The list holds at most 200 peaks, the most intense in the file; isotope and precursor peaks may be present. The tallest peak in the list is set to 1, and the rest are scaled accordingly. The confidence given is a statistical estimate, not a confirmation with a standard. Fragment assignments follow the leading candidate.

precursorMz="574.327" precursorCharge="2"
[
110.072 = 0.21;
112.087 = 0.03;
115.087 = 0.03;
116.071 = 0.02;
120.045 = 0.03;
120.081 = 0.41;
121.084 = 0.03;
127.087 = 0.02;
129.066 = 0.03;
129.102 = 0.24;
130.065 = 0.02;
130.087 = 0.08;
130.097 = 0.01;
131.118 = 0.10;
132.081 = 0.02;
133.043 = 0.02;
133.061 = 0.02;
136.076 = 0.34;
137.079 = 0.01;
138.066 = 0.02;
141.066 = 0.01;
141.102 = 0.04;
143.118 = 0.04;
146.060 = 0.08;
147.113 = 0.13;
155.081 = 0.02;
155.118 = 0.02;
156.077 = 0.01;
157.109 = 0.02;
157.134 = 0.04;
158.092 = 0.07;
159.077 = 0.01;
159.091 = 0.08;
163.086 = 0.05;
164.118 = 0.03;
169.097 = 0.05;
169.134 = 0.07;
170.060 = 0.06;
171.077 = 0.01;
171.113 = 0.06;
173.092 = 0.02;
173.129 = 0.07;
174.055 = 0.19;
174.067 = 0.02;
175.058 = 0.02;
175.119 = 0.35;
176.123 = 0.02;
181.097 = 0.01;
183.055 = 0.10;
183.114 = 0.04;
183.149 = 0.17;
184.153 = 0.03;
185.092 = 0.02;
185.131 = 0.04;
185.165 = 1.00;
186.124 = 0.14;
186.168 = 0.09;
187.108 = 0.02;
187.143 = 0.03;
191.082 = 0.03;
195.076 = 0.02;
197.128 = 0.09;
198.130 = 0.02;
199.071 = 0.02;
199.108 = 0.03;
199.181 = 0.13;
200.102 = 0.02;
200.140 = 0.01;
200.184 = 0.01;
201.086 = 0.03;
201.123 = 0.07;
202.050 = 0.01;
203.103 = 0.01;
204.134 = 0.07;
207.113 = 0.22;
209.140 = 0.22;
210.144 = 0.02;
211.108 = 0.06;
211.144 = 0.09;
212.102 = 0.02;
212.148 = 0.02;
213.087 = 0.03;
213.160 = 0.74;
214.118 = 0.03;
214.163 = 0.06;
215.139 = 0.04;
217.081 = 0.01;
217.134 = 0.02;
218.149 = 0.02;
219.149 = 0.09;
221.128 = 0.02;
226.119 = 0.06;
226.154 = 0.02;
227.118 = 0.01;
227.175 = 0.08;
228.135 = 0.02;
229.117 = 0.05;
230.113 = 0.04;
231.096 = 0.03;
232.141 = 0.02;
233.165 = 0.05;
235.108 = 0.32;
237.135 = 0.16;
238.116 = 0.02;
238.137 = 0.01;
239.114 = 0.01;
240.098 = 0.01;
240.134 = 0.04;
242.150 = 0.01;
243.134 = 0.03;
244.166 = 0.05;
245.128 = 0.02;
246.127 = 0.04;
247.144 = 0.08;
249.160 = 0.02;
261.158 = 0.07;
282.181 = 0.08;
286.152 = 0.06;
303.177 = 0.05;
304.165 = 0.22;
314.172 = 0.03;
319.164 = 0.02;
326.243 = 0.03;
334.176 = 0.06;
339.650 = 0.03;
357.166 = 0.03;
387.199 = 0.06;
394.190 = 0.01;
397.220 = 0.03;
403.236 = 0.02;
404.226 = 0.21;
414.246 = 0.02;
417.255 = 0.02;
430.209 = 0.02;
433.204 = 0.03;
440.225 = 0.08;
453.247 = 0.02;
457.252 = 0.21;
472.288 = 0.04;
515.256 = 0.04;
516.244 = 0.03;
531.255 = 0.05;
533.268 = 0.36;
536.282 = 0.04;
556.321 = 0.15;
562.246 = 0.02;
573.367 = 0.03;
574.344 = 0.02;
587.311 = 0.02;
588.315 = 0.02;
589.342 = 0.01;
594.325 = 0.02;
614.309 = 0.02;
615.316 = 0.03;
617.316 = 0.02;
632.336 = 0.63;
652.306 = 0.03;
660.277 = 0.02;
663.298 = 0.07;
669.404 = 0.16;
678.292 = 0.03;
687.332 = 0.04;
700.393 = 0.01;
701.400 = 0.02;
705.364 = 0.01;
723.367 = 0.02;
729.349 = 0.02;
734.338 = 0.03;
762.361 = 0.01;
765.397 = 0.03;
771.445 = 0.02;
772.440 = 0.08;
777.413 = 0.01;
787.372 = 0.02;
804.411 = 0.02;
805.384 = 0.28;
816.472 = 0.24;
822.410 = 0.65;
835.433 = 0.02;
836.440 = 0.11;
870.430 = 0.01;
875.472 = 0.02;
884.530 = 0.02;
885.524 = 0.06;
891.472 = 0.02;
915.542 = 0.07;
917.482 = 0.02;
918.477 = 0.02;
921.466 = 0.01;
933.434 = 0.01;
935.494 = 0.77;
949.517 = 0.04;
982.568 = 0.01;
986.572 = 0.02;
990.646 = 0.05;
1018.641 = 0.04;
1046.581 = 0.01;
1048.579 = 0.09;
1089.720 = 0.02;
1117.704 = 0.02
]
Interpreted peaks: 175.119 (y1 +R); 303.177 (y2 +Q); 404.226 (y3 +T); 533.268 (y4 +E); 632.336 (y5 +V); 822.410 (y6 +W[Trp->Kynurenin]); 935.494 (y7 +L); 1048.579 (y8 +L); 213.160 (b2 +VL); 326.243 (b3 +L); 157.109 (y1-H2O); 158.092 (y1-NH3); 286.152 (y2-NH3); 387.199 (y3-NH3); 515.256 (y4-H2O); 516.244 (y4-NH3); 615.316 (y5-NH3); 805.384 (y6-NH3); 917.482 (y7-H2O); 918.477 (y7-NH3); 185.165 (a2); 199.181 (internal LL-CO); 201.123 (internal VE-CO); 203.103 (internal ET-CO); 211.108 (internal VE-H2O); 212.102 (internal TQ-H2O); 213.087 (internal ET-H2O); 227.175 (internal LL); 229.117 (internal VE); 230.113 (internal TQ); 231.096 (internal ET); 304.165 (internal LW[Trp->Kynurenin]); 403.236 (internal LW[Trp->Kynurenin]V); 112.087 (imm R-NH3); 159.091 (imm W); 176.123 (y1 M+1); 186.168 (a2 M+1); 200.184 (internal LL-CO M+1); 214.163 (b2 M+1)
Candidate: VLLW[Trp->Kynurenin]VETQR
ID confidence: 90%
Calculated monoisotopic mass: 1146.6397 Da
Neutral mass: 1146.639 Da
Residues the ladder does not order: none

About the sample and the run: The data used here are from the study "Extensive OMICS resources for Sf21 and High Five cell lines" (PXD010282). Organisms in this study: Spodoptera frugiperda and Trichoplusia ni. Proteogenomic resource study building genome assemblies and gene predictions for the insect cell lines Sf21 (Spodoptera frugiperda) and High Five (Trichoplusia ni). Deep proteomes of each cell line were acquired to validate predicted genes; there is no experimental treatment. Sample details: strain: Sf21; material: cells; extract: tryptic peptides, high pH reversed-phase prefractionated; method: MaxQuant Andromeda peak list, HCD FTMS. The peptides come from proteins digested with trypsin. Note that fragments of known charge are reported as if singly charged.